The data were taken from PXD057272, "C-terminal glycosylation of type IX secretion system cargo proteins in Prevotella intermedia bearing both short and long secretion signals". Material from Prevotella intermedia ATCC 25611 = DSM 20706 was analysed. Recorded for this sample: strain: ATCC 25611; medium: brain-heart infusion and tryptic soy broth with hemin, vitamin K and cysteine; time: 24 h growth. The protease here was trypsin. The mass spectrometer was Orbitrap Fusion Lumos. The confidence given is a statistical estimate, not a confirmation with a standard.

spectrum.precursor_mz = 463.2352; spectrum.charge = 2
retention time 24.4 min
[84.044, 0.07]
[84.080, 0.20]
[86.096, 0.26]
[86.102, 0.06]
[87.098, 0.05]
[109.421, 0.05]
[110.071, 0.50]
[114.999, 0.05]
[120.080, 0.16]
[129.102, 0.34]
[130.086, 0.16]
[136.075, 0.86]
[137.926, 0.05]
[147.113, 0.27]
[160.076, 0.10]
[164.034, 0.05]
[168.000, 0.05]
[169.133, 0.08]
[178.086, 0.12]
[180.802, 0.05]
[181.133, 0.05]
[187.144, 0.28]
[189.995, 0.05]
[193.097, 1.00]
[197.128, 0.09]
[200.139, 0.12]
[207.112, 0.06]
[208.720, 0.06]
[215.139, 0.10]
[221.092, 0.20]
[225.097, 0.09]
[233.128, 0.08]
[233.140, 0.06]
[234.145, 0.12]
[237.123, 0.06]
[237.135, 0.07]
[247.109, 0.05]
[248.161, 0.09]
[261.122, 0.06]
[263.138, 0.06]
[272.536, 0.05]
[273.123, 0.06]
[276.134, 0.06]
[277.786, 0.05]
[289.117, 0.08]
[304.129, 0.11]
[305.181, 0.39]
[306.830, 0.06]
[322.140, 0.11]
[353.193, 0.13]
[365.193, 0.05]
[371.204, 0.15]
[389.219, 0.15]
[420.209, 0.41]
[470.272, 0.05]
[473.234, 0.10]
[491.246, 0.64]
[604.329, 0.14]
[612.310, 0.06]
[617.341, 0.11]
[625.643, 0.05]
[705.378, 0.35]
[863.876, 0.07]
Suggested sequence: GYTLAN[Deamidated]GTK [99%]
PTMs: deamidation on N6 | Formula: C40H64N10O15 | Theoretical neutral mass: 924.4553 Da | Explained intensity: 66% | Backbone bonds with an ion: 7 of 8 | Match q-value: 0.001 | Precursor neutral mass: 924.456 Da
Identified fragments:
84.08,immonium K-NH3
86.10,immonium L/I
87.10,immonium L/I M+1
129.10,y1-H2O
130.09,y1-NH3
136.08,immonium Y
147.11,y1
187.14,internal TL-CO
193.10,a2
197.13,internal TL-H2O
215.14,internal TL
221.09,b2
237.12,y5-H2O++
248.16,y2
304.13,b3-H2O
305.18,y3
322.14,b3
353.19,y7++
420.21,y4
473.23,y5-H2O
491.25,y5
604.33,y6
705.38,y7